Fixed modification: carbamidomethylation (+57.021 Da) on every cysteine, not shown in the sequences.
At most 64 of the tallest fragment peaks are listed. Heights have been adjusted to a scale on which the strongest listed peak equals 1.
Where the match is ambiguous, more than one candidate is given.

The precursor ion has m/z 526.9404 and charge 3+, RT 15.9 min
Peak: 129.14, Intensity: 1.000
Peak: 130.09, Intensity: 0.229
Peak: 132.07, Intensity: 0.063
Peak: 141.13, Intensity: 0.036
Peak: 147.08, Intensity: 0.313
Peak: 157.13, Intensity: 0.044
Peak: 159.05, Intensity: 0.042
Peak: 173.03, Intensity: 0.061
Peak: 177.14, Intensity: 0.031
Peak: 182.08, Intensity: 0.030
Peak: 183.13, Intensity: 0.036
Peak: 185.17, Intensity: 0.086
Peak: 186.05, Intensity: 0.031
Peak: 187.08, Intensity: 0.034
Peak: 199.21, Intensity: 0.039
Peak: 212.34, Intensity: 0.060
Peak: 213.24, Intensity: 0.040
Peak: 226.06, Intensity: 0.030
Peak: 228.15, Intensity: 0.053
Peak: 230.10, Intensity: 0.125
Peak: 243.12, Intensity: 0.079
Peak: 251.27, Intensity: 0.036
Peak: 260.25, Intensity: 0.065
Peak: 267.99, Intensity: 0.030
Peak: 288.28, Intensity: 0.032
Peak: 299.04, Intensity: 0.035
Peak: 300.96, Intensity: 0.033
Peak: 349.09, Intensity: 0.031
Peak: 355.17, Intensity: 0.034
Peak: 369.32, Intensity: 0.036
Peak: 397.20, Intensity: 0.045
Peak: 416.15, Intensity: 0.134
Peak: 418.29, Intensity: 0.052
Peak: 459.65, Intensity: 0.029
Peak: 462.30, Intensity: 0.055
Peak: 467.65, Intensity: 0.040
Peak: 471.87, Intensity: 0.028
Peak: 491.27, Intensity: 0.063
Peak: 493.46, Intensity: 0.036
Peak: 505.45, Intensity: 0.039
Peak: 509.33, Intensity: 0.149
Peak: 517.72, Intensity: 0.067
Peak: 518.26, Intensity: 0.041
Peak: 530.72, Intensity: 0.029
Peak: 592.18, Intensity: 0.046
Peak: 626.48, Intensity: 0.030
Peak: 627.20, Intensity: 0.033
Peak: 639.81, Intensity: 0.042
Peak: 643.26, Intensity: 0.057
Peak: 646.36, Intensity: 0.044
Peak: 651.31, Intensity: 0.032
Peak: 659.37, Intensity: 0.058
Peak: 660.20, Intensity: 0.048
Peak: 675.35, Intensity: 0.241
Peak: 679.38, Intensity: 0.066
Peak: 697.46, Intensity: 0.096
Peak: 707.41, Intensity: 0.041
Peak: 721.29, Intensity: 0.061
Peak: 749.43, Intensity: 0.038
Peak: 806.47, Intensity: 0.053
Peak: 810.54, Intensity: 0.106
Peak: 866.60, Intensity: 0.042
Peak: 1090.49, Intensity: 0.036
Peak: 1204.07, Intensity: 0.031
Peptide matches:
1. TKADNDKM(ox)TNALIK: 0.99
Calculated monoisotopic mass: 1577.8083 Da
Precursor mass error: -5.7 ppm
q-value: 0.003
Protein match: Elongation factor G, mitochondrial (AB1Y20_018952, A0AB34JSS2)
Residues: 453-466
Precursor neutral mass: 1577.799 Da
Residues the ladder does not order: T1-K2, N5-D6, T9-A11
Annotated peaks:
Peak: 129.14, Intensity: 1.000 <y1-H2O>
Peak: 130.09, Intensity: 0.229 <n/a>
Peak: 132.07, Intensity: 0.063 <n/a>
Peak: 141.13, Intensity: 0.036 <n/a>
Peak: 147.08, Intensity: 0.313 <y1>
Peak: 157.13, Intensity: 0.044 <n/a>
Peak: 159.05, Intensity: 0.042 <n/a>
Peak: 173.03, Intensity: 0.061 <n/a>
Peak: 177.14, Intensity: 0.031 <n/a>
Peak: 182.08, Intensity: 0.030 <n/a>
Peak: 183.13, Intensity: 0.036 <n/a>
Peak: 185.17, Intensity: 0.086 <n/a>
Peak: 186.05, Intensity: 0.031 <n/a>
Peak: 187.08, Intensity: 0.034 <y3^2>
Peak: 199.21, Intensity: 0.039 <n/a>
Peak: 212.34, Intensity: 0.060 <n/a>
Peak: 213.24, Intensity: 0.040 <n/a>
Peak: 226.06, Intensity: 0.030 <n/a>
Peak: 228.15, Intensity: 0.053 <n/a>
Peak: 230.10, Intensity: 0.125 <b2>
Peak: 243.12, Intensity: 0.079 <y2-NH3>
Peak: 251.27, Intensity: 0.036 <n/a>
Peak: 260.25, Intensity: 0.065 <y2>
Peak: 267.99, Intensity: 0.030 <n/a>
Peak: 288.28, Intensity: 0.032 <n/a>
Peak: 299.04, Intensity: 0.035 <n/a>
Peak: 300.96, Intensity: 0.033 <n/a>
Peak: 349.09, Intensity: 0.031 <n/a>
Peak: 355.17, Intensity: 0.034 <n/a>
Peak: 369.32, Intensity: 0.036 <n/a>
Peak: 397.20, Intensity: 0.045 <n/a>
Peak: 416.15, Intensity: 0.134 <b4>
Peak: 418.29, Intensity: 0.052 <n/a>
Peak: 459.65, Intensity: 0.029 <n/a>
Peak: 462.30, Intensity: 0.055 <n/a>
Peak: 467.65, Intensity: 0.040 <y8^2>
Peak: 471.87, Intensity: 0.028 <n/a>
Peak: 491.27, Intensity: 0.063 <n/a>
Peak: 493.46, Intensity: 0.036 <n/a>
Peak: 505.45, Intensity: 0.039 <n/a>
Peak: 509.33, Intensity: 0.149 <n/a>
Peak: 517.72, Intensity: 0.067 <n/a>
Peak: 518.26, Intensity: 0.041 <n/a>
Peak: 530.72, Intensity: 0.029 <n/a>
Peak: 592.18, Intensity: 0.046 <n/a>
Peak: 626.48, Intensity: 0.030 <n/a>
Peak: 627.20, Intensity: 0.033 <b6-H2O>
Peak: 639.81, Intensity: 0.042 <y11^2>
Peak: 643.26, Intensity: 0.057 <n/a>
Peak: 646.36, Intensity: 0.044 <n/a>
Peak: 651.31, Intensity: 0.032 <n/a>
Peak: 659.37, Intensity: 0.058 <y6>
Peak: 660.20, Intensity: 0.048 <n/a>
Peak: 675.35, Intensity: 0.241 <y12^2>
Peak: 679.38, Intensity: 0.066 <n/a>
Peak: 697.46, Intensity: 0.096 <n/a>
Peak: 707.41, Intensity: 0.041 <n/a>
Peak: 721.29, Intensity: 0.061 <n/a>
Peak: 749.43, Intensity: 0.038 <n/a>
Peak: 806.47, Intensity: 0.053 <y7>
Peak: 810.54, Intensity: 0.106 <n/a>
Peak: 866.60, Intensity: 0.042 <n/a>
Peak: 1090.49, Intensity: 0.036 <n/a>
Peak: 1204.07, Intensity: 0.031 <n/a>

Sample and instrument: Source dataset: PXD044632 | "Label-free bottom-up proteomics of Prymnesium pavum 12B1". Sample species: Prymnesium parvum. Digestion enzyme: trypsin. Instrument and fragmentation method: Orbitrap Fusion, HCD. Fragment masses are of low resolution, good to about 0.5 m/z.